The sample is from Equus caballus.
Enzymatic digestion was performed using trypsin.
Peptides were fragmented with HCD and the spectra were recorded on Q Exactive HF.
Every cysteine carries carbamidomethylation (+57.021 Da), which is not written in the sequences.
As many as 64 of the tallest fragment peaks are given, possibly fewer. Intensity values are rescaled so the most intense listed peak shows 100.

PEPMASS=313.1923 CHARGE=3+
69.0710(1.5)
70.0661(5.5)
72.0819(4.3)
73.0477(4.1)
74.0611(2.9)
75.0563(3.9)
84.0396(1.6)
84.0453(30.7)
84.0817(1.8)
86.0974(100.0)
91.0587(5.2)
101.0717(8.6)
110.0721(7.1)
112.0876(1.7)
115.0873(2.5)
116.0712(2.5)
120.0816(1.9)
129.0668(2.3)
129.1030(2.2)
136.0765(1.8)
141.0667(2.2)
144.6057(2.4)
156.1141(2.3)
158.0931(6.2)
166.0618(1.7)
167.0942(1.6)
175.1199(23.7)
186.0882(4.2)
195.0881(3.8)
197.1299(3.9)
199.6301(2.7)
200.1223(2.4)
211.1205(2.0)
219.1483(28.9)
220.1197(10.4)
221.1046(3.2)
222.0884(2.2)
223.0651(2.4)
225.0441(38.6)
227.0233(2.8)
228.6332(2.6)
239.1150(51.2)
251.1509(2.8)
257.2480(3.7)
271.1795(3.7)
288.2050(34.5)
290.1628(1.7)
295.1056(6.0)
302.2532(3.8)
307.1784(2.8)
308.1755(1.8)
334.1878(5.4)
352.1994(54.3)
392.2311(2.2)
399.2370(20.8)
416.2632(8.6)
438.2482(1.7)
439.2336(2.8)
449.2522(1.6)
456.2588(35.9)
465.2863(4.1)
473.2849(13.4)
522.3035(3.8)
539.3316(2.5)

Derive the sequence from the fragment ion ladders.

At charge 3+, a precursor m/z of 313.1923 gives a neutral mass of 936.555 Da.

Beginning at water plus a proton (19.018), read the y ions from the C-terminus:
y1 175.1199: +156.1021 = R
y2 288.2050: +113.0851 = L/I
y3 416.2632: +128.0582 = Q
y4 473.2849: +57.0217 = G
Delta (MH+ - last y): 464.28 = a gap that this step does not resolve

b series | from N-terminus | start H+ (1.007):
b2 239.1150: +238.1077 = a gap, perhaps H + T
b3 352.1994: +113.0844 = L/I
b4 465.2863: +113.0869 = L/I
b5 522.3035: +57.0172 = G
MH+ - H2O - last b ion: 397.25 = a gap that this step does not resolve

Reading, N- to C-terminus: [238.1077 Da]LLGQLR (unresolved stretches are given as masses). Read L as L or I.

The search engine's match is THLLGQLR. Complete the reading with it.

238.1077: TH, 238.107 by calculation
Peptide mass: 936.550 Da (calculated).

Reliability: near certain
Marked peaks:
m/z 74.0611: a1
m/z 84.0453: immonium Q-NH3
m/z 86.0974: immonium L/I
m/z 101.0717: immonium Q
m/z 110.0721: immonium H
m/z 112.0876: immonium R-NH3
m/z 144.6057: y2 2+
m/z 158.0931: y1-NH3
m/z 175.1199: y1
m/z 186.0882: int. GQ
m/z 200.1223: y3-NH3 2+
m/z 211.1205: a2
m/z 221.1046: b2-H2O
m/z 228.6332: y4-NH3 2+
m/z 239.1150: b2
m/z 251.1509: int. HL
m/z 271.1795: y2-NH3
m/z 288.2050: y2
m/z 334.1878: b3-H2O
m/z 352.1994: b3
m/z 399.2370: y3-NH3
m/z 416.2632: y3
m/z 456.2588: y4-NH3
m/z 465.2863: b4
m/z 473.2849: y4
m/z 522.3035: b5